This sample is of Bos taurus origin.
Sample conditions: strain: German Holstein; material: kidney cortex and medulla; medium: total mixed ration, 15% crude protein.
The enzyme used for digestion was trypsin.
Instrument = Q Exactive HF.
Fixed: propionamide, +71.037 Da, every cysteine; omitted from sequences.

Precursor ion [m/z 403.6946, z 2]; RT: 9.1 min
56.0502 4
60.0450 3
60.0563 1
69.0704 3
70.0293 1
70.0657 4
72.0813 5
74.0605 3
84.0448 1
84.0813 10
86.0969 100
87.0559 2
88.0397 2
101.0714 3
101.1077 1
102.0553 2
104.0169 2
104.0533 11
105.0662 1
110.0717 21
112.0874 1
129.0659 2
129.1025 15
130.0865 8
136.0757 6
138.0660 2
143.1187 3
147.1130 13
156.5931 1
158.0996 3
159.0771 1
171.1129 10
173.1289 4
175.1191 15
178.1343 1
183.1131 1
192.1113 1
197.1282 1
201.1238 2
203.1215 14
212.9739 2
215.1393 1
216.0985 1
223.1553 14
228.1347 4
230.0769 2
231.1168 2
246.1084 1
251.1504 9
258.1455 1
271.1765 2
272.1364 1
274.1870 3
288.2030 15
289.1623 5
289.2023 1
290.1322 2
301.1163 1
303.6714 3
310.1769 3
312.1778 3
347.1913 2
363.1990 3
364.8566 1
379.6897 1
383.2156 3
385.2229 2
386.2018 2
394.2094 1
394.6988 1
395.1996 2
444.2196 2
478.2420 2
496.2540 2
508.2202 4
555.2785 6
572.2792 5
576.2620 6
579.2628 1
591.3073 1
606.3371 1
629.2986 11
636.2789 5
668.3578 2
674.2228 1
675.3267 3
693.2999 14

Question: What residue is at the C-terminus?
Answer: Arginine (R)

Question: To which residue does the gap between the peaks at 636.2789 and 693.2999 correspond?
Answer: gap=57.0210; residue=glycine (G); residue mass=57.0215

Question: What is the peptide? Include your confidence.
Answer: IGGAGM[Oxidation]ER (0.99)

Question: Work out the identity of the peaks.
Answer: Imm-E-H2O 84.0448, Imm-L/I 86.0969, Imm-E 102.0553, Imm-M 104.0533, Imm-R-NH3 112.0874, a2 143.1187, b2 171.1129, y1 175.1191, b3 228.1347, y5 2+ 290.1322, y4-CH4SO 444.2196, y4 508.2202, y6-CH4SO 572.2792, y5 579.2628, y7-CH4SO 629.2986, y6 636.2789, y7 693.2999

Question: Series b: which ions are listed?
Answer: b2 and b3.

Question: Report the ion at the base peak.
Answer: The m/z 86.0969 peak is Imm-L/I, meaning the immonium ion of leucine or isoleucine.

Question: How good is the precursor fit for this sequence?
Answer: -0.7 ppm, based on a calculated m/z of 403.6949.

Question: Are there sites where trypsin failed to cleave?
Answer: None present.